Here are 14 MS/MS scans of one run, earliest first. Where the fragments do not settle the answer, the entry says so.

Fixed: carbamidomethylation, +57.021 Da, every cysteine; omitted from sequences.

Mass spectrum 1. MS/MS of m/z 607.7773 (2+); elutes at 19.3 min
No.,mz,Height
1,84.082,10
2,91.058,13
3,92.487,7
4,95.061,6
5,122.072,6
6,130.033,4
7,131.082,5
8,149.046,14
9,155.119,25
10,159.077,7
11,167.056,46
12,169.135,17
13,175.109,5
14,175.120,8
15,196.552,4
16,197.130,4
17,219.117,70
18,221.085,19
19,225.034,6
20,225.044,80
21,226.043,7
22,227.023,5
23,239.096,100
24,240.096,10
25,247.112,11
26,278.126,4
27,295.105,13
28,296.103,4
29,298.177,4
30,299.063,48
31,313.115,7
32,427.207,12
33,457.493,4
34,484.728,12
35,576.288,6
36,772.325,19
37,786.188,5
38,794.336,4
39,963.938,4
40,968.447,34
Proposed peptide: M[+15.9949]VPVTEDHDR, probability 90%
Mods: oxidation on M1 | Bond coverage: 4 of 9 | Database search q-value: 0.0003 | Observed mass: 1213.540 Da
Peak annotations:
- 175.120: y1
- 427.207: y3
- 772.325: y6
- 968.447: y8
- 484.728: y8²⁺
- 247.112: b2
- 219.117: a2
- 298.177: int(PVT)

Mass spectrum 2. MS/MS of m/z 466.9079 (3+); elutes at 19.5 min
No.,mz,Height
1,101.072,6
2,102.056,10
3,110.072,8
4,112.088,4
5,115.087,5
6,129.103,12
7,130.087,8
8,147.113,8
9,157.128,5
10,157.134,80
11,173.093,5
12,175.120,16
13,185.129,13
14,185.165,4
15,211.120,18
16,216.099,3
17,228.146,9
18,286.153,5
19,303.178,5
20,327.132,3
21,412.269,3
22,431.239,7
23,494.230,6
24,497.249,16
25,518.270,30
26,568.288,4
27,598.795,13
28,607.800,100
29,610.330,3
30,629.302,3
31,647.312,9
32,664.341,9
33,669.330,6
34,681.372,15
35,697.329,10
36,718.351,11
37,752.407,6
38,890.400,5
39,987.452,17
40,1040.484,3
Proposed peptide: AIARPGDAESQQR, probability 99%
Mods: none | Bond coverage: 10 of 12 | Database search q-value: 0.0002 | Observed mass: 1397.702 Da
Peak annotations:
- 175.120: y1
- 303.178: y2
- 431.239: y3
- 518.270: y4
- 647.312: y5
- 718.351: y6
- 890.400: y8
- 987.452: y9
- 494.230: y9²⁺
- 607.800: y11²⁺
- 664.341: y12²⁺
- 185.129: b2
- 412.269: b4
- 681.372: b7
- 752.407: b8
- 286.153: y2-NH3
- 629.302: y5-H2O
- 598.795: y11-H2O²⁺
- 157.134: a2
- 216.099: int(SQ)
- 228.146: int(AR)
- 101.072: imm. Q
- 102.056: imm. E
- 112.088: imm. R-NH3

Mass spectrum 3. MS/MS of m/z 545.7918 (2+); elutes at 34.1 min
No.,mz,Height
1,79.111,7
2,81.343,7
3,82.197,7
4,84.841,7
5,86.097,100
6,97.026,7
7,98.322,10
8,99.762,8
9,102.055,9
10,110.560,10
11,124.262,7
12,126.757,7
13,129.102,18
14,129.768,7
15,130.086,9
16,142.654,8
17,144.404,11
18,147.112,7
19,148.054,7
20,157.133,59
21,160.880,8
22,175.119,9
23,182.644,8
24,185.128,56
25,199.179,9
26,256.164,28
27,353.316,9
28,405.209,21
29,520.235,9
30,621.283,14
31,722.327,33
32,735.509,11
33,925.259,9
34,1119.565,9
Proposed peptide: LAALTTDTER, probability 99%
Mods: none | Bond coverage: 7 of 9 | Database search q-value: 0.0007 | Observed mass: 1089.569 Da
Peak annotations:
- 175.119: y1
- 405.209: y3
- 520.235: y4
- 621.283: y5
- 722.327: y6
- 185.128: b2
- 256.164: b3
- 157.133: a2
- 86.097: imm. L/I
- 102.055: imm. E

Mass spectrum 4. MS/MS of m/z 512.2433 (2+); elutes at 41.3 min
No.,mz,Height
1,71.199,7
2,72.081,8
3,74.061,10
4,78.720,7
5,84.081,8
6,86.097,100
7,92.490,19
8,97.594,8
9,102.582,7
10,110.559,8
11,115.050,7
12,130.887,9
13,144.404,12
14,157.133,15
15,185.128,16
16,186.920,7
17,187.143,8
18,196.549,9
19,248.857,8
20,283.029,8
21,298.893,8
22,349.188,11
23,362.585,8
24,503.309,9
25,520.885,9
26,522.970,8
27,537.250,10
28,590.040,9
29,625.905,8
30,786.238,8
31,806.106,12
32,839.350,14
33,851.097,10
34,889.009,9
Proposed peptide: IAGNMGMAMK, probability 90%
Mods: none | Bond coverage: 3 of 9 | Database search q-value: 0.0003 | Observed mass: 1022.472 Da
Peak annotations:
- 349.188: y3
- 537.250: y5
- 839.350: y8
- 185.128: b2
- 157.133: a2
- 84.081: imm. K-NH3
- 86.097: imm. L/I

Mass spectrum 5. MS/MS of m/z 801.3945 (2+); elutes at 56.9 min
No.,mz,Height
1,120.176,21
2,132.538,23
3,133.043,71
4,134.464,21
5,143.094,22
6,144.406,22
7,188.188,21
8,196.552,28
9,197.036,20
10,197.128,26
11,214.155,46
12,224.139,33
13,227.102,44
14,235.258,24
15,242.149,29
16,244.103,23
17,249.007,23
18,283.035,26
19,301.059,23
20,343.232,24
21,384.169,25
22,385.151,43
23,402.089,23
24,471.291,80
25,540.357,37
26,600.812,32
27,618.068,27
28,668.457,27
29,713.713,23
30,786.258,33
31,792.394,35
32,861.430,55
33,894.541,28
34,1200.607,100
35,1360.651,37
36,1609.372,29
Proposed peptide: QICPEIESSSPGGIK, probability 90%
Mods: only the fixed ones | Bond coverage: 4 of 14 | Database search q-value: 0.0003 | Observed mass: 1600.774 Da
Peak annotations:
- 471.291: y5
- 861.430: y9
- 1200.607: y12
- 600.812: y12²⁺
- 1360.651: y13
- 242.149: b2
- 224.139: b2-H2O
- 384.169: b3-H2O
- 385.151: b3-NH3
- 214.155: a2
- 792.394: p-H2O²⁺
- 227.102: int(PE)
- 133.043: imm. C(cam)

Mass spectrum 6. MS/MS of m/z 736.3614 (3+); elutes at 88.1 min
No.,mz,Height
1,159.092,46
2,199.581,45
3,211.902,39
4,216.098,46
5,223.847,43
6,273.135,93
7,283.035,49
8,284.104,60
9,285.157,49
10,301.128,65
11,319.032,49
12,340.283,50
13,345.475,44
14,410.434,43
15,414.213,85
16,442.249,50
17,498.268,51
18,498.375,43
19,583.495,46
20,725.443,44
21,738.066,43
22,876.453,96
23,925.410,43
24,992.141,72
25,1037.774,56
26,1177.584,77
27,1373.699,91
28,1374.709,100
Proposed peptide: NWLAEGYPVTAEYSKPEPR, probability 90%
Mods: none | Bond coverage: 6 of 18 | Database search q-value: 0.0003 | Observed mass: 2206.062 Da
Peak annotations:
- 498.268: y4
- 876.453: y7
- 1177.584: y10
- 1373.699: y12
- 301.128: b2
- 414.213: b3
- 284.104: b2-NH3
- 273.135: a2
- 159.092: imm. W
- 1374.709: y12+i

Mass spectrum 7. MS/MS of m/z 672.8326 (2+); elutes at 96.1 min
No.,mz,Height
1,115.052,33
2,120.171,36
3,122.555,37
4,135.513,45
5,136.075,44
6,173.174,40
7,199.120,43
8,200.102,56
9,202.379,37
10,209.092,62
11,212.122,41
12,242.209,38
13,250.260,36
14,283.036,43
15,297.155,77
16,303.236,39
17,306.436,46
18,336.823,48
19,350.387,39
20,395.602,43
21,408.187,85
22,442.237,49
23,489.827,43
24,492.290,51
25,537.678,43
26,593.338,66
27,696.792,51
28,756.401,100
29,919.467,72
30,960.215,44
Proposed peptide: EPAQYYTLFGR, probability 90%
Mods: none | Bond coverage: 4 of 10 | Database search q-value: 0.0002 | Observed mass: 1343.651 Da
Peak annotations:
- 492.290: y4
- 593.338: y5
- 756.401: y6
- 919.467: y7
- 209.092: b2-H2O
- 408.187: b4-H2O
- 297.155: int(PAQ)
- 136.075: imm. Y

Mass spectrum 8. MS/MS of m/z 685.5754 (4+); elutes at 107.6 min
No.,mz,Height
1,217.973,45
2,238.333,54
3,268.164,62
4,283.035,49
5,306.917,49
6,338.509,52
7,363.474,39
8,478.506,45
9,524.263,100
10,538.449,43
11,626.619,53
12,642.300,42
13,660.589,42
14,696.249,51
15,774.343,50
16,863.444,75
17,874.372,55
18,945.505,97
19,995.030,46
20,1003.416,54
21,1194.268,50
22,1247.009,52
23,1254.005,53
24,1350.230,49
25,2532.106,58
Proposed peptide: MAHLAPELPAVAEFSTAETMGHSADR, probability 60%; other, probability 40%
Observed mass: 2738.272 Da
Peak annotations:
- 642.300: y6
- 874.372: y8
- 1003.416: y9
- 524.263: b5
- 863.444: b8
- 268.164: int(PAV)

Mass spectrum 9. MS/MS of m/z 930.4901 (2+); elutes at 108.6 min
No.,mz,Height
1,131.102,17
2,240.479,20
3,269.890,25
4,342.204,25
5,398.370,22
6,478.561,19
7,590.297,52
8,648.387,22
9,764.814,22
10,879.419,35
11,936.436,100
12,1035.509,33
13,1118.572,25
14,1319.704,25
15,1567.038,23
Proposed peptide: LLDEAGLLVGPGTEYGQK, probability 60%; other, probability 40%
Observed mass: 1858.966 Da
Peak annotations:
- 879.419: y8
- 936.436: y9
- 1035.509: y10
- 342.204: b3

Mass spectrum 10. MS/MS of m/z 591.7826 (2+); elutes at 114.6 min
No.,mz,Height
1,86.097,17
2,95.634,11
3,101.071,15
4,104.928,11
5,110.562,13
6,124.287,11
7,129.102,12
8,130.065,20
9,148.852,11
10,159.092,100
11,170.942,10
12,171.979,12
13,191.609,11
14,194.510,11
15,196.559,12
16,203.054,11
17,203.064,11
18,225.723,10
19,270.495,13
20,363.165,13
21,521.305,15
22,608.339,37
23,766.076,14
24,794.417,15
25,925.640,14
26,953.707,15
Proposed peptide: SDWWSFQVK, probability 99%
Mods: none | Bond coverage: 4 of 8 | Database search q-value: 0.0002 | Observed mass: 1181.551 Da
Peak annotations:
- 521.305: y4
- 608.339: y5
- 794.417: y6
- 203.064: b2
- 129.102: y1-H2O
- 363.165: int(SFQ)
- 101.071: imm. Q
- 159.092: imm. W

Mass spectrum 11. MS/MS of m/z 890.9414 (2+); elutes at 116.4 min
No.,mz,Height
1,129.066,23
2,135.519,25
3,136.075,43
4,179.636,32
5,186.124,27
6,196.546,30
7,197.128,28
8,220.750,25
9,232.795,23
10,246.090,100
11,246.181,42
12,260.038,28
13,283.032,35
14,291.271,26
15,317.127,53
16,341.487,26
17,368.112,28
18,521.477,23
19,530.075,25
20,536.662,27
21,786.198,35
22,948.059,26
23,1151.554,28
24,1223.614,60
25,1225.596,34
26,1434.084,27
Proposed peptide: MNAQLSEYQELLDVK, probability 90%
Mods: none | Bond coverage: 4 of 14 | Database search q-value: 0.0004 | Observed mass: 1779.868 Da
Peak annotations:
- 246.181: y2
- 1223.614: y10
- 246.090: b2
- 317.127: b3
- 136.075: imm. Y

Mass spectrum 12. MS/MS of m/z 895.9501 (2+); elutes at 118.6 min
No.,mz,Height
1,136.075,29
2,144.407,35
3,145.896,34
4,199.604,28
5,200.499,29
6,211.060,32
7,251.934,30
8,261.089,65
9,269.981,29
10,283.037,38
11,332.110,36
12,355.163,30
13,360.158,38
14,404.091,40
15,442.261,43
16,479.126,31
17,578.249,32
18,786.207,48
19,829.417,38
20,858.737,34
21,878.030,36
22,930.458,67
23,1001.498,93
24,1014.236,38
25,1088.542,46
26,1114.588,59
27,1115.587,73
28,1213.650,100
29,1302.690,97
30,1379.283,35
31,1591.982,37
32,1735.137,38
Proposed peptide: ESDFVVLATNLNPESR, probability 90%
Mods: none | Bond coverage: 6 of 15 | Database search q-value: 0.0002 | Observed mass: 1789.886 Da
Peak annotations:
- 829.417: y7
- 930.458: y8
- 1001.498: y9
- 1114.588: y10
- 1213.650: y11
- 332.110: b3
- 578.249: b5
- 1115.587: y10+i

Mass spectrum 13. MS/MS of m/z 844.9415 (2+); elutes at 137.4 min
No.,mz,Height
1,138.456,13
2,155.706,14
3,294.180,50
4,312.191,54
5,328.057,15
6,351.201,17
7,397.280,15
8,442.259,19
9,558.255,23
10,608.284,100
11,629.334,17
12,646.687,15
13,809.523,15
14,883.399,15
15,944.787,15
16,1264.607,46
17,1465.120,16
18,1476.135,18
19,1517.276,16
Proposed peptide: LPTIPSELMVPCFGK, probability 90%
Mods: only the fixed ones | Bond coverage: 4 of 14 | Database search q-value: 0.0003 | Observed mass: 1687.868 Da
Peak annotations:
- 351.201: y3
- 608.284: y5
- 1264.607: y11
- 312.191: b3
- 294.180: b3-H2O

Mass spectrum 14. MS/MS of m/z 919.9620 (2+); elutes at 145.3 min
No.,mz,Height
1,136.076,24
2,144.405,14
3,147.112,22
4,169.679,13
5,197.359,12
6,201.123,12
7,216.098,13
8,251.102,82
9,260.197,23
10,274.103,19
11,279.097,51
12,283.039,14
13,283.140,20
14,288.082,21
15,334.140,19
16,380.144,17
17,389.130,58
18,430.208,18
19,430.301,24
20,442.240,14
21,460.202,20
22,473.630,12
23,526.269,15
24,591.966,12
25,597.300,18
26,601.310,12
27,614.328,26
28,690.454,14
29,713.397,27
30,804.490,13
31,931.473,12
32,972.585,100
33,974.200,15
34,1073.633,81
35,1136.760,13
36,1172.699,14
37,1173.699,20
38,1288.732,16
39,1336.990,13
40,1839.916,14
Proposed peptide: DYTGDDVTPANFLAVLK, probability 99%
Mods: none | Bond coverage: 10 of 16 | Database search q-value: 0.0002 | Observed mass: 1837.909 Da
Peak annotations:
- 147.112: y1
- 260.197: y2
- 430.301: y4
- 690.454: y6
- 804.490: y7
- 972.585: y9
- 1073.633: y10
- 1172.699: y11
- 279.097: b2
- 380.144: b3
- 251.102: a2
- 201.123: int(VT)
- 274.103: int(TGD)
- 283.140: int(PAN)
- 288.082: int(GDD)
- 389.130: int(TGDD)
- 430.208: int(PANF)
- 614.328: int(PANFLA)
- 136.076: imm. Y
- 1173.699: y11+i

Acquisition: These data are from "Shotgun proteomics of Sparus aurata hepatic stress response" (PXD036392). Source organism: Sparus aurata. Experimental condition: material: liver; trial: hypoxia; time: 48 h. Proteins were cut into peptides with trypsin. MS/MS acquired on Q Exactive.